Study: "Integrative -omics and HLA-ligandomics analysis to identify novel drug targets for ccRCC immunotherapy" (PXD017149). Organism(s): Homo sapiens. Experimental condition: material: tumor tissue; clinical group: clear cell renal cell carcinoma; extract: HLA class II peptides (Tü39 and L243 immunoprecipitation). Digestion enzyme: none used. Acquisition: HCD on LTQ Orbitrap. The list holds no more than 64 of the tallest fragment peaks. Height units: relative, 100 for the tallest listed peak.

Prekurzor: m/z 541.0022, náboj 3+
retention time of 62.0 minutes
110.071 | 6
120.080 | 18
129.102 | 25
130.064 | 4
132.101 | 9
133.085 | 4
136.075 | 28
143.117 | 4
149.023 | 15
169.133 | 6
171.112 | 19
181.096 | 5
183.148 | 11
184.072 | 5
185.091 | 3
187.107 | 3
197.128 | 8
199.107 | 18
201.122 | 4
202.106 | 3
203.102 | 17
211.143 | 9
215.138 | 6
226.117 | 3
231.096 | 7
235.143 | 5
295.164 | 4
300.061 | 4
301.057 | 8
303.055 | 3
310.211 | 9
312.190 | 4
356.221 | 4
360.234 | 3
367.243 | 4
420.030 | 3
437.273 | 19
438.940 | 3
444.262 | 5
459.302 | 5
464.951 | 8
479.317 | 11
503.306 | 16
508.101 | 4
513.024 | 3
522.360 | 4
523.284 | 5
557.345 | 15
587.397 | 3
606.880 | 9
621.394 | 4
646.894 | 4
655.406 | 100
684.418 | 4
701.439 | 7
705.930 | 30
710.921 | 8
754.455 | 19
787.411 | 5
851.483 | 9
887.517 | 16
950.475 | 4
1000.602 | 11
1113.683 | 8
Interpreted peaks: y3 360.234 | y4 459.302 | y5 587.397 | y6 701.439 | y7 887.517 | y7^2 444.262 | y8 1000.602 | y9 1113.683 | y9^2 557.345 | y10^2 606.880 | y11^2 655.406 | y11^3 437.273 | y12^2 705.930 | y13^2 754.455 | y13^3 503.306 | b2 211.143 | b3 312.190 | b6 621.394 | y6-NH3 684.418 | y11-NH3^2 646.894 | a2 183.148 | internal PV-CO 169.133 | internal PT-CO 171.112 | internal PT-H2O 181.096 | internal PV 197.128 | internal PT 199.107 | internal PVL 310.211
Possible peptides:
1. IPTPVLIWNKVKRG (prob. 0.99)
Modifications: none
Molecular formula: C77H129N21O17
Theoretical neutral mass: 1619.9875 Da
Error: -1.7 ppm
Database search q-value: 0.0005
Observed mass: 1619.985 Da
Residues whose order the peaks leave open: K12-G14